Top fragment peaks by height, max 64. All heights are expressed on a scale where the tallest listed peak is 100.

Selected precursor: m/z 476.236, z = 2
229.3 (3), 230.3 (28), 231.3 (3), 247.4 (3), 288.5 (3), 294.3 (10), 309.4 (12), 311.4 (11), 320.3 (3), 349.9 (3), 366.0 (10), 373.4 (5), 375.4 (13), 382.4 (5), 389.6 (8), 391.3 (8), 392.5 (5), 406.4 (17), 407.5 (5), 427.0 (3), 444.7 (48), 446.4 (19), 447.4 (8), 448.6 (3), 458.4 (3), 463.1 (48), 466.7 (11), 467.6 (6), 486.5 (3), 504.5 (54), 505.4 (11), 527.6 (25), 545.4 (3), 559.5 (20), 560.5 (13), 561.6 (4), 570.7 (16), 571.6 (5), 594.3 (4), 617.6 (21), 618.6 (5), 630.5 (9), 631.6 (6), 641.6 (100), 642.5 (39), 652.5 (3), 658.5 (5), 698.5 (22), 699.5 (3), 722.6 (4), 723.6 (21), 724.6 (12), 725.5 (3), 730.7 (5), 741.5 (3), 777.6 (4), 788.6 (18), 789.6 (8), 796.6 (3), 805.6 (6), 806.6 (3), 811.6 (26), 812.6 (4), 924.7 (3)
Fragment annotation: 294.3 (y2) | 407.5 (y3) | 641.6 (y5) | 788.6 (y6) | 311.4 (b2) | 382.4 (b3) | 545.4 (b4) | 658.5 (b5) | 805.6 (b6) | 630.5 (a5) | 777.6 (a6) | 642.5 (y5 iso1) | 789.6 (y6 iso1) | 806.6 (b6 iso1)
Proposed peptide: YM[+15.9949]AYLFK (0.99)
PTMs: oxidation on M2
Monoisotopic mass: 950.4572 Da
Bond coverage: 6 of 6
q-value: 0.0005
Measured neutral mass: 950.457 Da
Order not fixed by the main ion series: none

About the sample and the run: In terms of species, the sample is from Selaginella moellendorffii. Proteolytic enzyme: trypsin. MS/MS acquired on Orbitrap Fusion Lumos. MS2 resolution: low (0.5 m/z tolerance).